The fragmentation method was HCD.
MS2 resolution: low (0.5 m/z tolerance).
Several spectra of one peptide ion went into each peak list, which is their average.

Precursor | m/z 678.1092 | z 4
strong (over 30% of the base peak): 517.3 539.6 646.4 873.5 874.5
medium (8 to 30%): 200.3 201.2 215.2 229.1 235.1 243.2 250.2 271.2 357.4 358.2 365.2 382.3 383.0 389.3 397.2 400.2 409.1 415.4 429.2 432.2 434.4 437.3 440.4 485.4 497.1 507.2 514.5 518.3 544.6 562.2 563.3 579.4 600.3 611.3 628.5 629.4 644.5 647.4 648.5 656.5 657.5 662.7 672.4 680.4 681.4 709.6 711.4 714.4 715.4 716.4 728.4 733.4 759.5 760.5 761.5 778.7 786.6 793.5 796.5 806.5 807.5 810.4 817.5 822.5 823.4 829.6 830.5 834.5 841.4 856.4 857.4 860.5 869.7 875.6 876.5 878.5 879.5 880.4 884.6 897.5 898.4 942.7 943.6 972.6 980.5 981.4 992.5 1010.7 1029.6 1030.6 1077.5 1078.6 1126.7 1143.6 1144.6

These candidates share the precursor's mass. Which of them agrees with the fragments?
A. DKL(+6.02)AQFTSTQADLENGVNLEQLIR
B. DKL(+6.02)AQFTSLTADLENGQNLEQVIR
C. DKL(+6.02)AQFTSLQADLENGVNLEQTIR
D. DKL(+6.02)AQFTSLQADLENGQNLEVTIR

Best fit: C
b and y ions that find a matching peak: 11 for A, 7 for B, 19 for C and 14 for D.

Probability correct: 0.99
Ions assigned:
y3+	389.3
y4+	517.3
y5+	646.4
y6+	759.5
y7+	873.5
y8+	972.6
y9+	1029.6
y10+	1143.6
y14++	786.6
b4+	434.4
b7+	810.4
b8+	897.5
b16++	869.7
y2-NH3+	271.2
y7-NH3+	856.4
y10-NH3+	1126.7
b7-NH3+	793.5
b8-H2O+	879.5
y4+ isotope	518.3
y5+ isotope	647.4
y6+ isotope	760.5
y7+ isotope	874.5
b8+ isotope	898.4
y9+ isotope	1030.6
y10+ isotope	1144.6